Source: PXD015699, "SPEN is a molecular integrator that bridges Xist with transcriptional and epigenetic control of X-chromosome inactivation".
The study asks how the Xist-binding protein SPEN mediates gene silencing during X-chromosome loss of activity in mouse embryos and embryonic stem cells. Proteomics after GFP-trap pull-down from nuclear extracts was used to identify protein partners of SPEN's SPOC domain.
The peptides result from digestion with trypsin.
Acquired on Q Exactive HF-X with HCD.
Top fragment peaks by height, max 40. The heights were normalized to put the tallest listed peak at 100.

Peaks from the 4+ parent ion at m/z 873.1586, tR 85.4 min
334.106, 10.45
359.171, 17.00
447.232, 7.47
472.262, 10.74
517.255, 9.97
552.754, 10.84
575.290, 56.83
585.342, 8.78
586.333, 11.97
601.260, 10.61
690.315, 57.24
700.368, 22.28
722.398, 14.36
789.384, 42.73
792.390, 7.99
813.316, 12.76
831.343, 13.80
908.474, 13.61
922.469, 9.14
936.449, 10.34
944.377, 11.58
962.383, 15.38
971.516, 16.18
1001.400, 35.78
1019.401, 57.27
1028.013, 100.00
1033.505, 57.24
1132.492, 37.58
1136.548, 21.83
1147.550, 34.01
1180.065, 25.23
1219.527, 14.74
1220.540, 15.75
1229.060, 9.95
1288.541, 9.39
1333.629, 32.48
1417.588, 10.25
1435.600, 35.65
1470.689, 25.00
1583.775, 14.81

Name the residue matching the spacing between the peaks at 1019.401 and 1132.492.
The spacing of 113.091 matches leucine or isoleucine (L/I), whose residue mass is 113.084.

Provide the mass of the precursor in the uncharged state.
3488.605 Da, which is the difference m/z − 1.00728 multiplied by 4.

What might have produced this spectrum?
ETEARDEMGLSSEPNFILHWNPFVDGANTGR - 99%

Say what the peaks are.
m/z 359.171: PNF internal
m/z 447.232: y_4
m/z 517.255: y_10^2
m/z 575.290: y_6
m/z 585.342: PNFIL internal
m/z 601.260: b_11-H2O^2
m/z 690.315: y_7
m/z 722.398: PNFILH internal
m/z 789.384: y_8
m/z 792.390: y_14^2
m/z 831.343: b_7
m/z 922.469: y_16^2
m/z 936.449: y_9
m/z 944.377: b_8-H2O
m/z 962.383: b_8
m/z 1001.400: b_9-H2O
m/z 1019.401: b_9
m/z 1028.013: y_18^2
m/z 1033.505: y_10
m/z 1132.492: b_10
m/z 1147.550: y_11
m/z 1219.527: b_11
m/z 1220.540: b_21-NH3^2
m/z 1229.060: b_21^2
m/z 1288.541: b_12-H2O
m/z 1333.629: y_12
m/z 1417.588: b_13-H2O
m/z 1435.600: b_13
m/z 1470.689: y_13
m/z 1583.775: y_14

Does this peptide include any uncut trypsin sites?
1 left uncut: after R5.